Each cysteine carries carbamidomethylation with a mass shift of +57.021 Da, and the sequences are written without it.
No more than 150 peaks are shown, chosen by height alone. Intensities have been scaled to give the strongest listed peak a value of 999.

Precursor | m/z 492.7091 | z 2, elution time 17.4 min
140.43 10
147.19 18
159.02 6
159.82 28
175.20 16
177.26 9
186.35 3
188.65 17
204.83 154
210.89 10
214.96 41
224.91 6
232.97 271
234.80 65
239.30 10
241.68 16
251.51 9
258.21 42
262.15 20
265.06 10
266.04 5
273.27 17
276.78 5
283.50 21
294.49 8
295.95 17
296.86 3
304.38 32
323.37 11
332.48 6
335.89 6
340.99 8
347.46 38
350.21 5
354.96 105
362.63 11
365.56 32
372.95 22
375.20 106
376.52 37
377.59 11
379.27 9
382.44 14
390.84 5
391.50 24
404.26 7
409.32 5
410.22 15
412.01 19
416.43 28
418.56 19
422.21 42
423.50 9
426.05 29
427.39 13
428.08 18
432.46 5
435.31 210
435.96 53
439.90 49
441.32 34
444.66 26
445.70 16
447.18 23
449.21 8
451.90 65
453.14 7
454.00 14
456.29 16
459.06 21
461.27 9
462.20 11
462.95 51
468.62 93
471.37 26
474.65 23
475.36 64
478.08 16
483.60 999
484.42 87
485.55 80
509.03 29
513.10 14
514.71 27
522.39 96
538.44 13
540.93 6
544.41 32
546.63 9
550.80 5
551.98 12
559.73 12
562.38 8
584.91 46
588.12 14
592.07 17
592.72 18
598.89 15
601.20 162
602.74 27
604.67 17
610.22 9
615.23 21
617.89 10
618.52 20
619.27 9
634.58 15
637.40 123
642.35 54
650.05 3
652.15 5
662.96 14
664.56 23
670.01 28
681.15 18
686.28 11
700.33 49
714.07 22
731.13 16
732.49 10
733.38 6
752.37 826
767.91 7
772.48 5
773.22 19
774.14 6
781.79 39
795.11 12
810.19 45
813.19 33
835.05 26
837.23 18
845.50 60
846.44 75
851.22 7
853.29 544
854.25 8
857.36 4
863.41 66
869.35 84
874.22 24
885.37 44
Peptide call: MTDDFAER
Match confidence: very high
Modified residues: none | Theoretical neutral mass: 983.4018 Da | Precursor error: +1.8 ppm | Neutral mass: 983.404 Da | Stretches of unproven order: A6-E7
Fragment annotation: 214.96 = b2-H2O | 232.97 = b2 | 375.20 = y3 | 483.60 = precursor-H2O++ | 522.39 = y4 | 637.40 = y5 | 752.37 = y6 | 810.19 = b7 | 853.29 = y7 | 854.25 = y7 M+1

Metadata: Source species: Akkermansia muciniphila ATCC BAA-835. The protease used was trypsin. Which instrument and fragmentation? LTQ Orbitrap and CID. Fragment masses are of low resolution, good to about 0.5 m/z.